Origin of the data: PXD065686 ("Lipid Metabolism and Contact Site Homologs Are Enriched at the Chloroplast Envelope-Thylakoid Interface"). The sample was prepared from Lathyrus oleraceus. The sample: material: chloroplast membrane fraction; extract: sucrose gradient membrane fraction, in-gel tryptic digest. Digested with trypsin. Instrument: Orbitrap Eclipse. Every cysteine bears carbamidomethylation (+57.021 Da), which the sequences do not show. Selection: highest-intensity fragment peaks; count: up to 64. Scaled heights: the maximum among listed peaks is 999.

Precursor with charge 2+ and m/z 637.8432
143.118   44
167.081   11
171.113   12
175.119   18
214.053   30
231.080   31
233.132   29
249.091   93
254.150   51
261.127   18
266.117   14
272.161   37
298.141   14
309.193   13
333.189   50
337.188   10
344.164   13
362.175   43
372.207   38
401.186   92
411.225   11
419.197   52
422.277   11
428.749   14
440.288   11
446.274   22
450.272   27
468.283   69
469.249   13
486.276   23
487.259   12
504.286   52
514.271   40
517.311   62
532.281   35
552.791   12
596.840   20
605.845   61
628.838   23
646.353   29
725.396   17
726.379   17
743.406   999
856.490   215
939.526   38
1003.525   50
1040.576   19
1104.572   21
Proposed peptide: GLTM(+15.99)LPEAISAR
How sure: 0.99
Chemical formula: C54H95N15O18S; Mass error: +1.4 ppm; Backbone bonds with an ion: 9 of 11; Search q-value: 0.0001; From protein: Protoporphyrinogen oxidase (KIW84_064321, A0A9D5A5Z7); Location: 290-301; Protein's organism: Pisum sativum
Assignments:
* 143.118 = a2
* 171.113 = b2
* 175.119 = y1
* 231.080 = int(TM(+15.99)-H2O)
* 233.132 = int(M(+15.99)L-CO)
* 249.091 = int(TM(+15.99))
* 254.150 = b3-H2O
* 261.127 = int(M(+15.99)L)
* 272.161 = b3
* 298.141 = int(PEA)
* 333.189 = y3
* 344.164 = int(LTM(+15.99)-H2O)
* 362.175 = int(LTM(+15.99))
* 372.207 = y7²⁺
* 401.186 = b4-H2O
* 411.225 = int(LPEA)
* 419.197 = b4
* 428.749 = y8²⁺
* 446.274 = y4
* 468.283 = b5-CH4SO
* 504.286 = a5
* 514.271 = b5-H2O
* 517.311 = y5
* 532.281 = b5
* 552.791 = y10²⁺
* 605.845 = prec-CH4SO²⁺
* 628.838 = prec-H2O²⁺
* 646.353 = y6
* 725.396 = y7-H2O
* 726.379 = y7-NH3
* 743.406 = y7
* 856.490 = y8
* 939.526 = y9-CH4SO
* 1003.525 = y9
* 1040.576 = y10-CH4SO
* 1104.572 = y10